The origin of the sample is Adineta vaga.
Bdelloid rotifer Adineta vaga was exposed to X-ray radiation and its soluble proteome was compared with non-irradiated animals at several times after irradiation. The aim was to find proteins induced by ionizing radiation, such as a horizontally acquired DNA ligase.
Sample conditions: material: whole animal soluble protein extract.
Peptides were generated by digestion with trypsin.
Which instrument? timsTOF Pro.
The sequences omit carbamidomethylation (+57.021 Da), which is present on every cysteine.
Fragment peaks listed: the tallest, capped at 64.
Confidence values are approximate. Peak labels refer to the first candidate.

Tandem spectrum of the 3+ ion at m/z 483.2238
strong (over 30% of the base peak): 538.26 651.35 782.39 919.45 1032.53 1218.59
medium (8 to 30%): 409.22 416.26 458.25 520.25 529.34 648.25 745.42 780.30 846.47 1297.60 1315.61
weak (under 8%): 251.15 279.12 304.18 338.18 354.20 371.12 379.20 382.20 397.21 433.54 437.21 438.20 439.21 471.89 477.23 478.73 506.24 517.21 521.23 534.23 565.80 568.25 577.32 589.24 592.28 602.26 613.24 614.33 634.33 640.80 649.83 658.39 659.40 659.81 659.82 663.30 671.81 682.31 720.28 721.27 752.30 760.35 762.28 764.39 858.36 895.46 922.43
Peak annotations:
- 338.18: y2 +YR
- 409.22: y3 +A
- 538.26: y4 +E
- 651.35: y5 +I
- 782.39: y6 +M
- 919.45: y7 +H
- 1032.53: y8 +L
- 1218.59: y10 +GE
- 520.25: y4-H2O
- 521.23: y4-NH3
- 764.39: y6-H2O
- 1315.61: y11-NH3
- 780.30: b7-NH3
- 477.23: precursor-H2O^3
Interpretation: DNGELHMIEAYR - near certain, 99%
Modifications: none | Share of listed intensity explained: 58% | Backbone bonds with an ion: 8 of 11 | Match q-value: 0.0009 | Observed mass: 1446.650 Da